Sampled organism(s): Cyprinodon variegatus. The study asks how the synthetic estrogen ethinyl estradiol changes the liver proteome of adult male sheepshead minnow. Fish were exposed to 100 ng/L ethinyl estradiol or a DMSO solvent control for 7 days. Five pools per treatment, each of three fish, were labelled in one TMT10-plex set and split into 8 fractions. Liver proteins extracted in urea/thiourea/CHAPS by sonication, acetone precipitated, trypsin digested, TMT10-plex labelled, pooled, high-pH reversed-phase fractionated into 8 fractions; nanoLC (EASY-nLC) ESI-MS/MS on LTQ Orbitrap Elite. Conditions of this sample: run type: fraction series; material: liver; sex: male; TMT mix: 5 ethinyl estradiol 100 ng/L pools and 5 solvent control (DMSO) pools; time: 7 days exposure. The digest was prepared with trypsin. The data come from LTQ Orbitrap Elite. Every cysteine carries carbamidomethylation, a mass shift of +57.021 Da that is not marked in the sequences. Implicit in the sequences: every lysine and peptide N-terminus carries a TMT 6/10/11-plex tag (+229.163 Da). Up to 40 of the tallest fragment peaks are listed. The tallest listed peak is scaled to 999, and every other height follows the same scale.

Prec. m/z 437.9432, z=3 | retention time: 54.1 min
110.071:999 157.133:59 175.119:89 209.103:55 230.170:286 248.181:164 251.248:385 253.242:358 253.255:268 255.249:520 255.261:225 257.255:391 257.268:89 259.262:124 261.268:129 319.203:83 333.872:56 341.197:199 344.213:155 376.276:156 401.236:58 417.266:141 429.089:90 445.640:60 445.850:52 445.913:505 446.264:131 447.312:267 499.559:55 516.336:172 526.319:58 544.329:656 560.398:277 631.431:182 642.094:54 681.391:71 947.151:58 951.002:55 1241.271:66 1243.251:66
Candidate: NTVHALAK - secure
Modifications: only the fixed ones | Chemical formula: C53[13C]8H104N14[15N]2O15 | Calculated mass: 1310.8076 Da | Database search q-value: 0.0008 | Measured neutral mass: 1310.808 Da
What each peak is:
imm H: 110.07
internal HA: 209.10
whole tag: 230.17
b4++: 341.20
b1: 344.21
y1: 376.28
a2: 417.27
y2: 447.31
a3: 516.34
b3-H2O: 526.32
b3: 544.33
y3: 560.40
y4: 631.43
b4: 681.39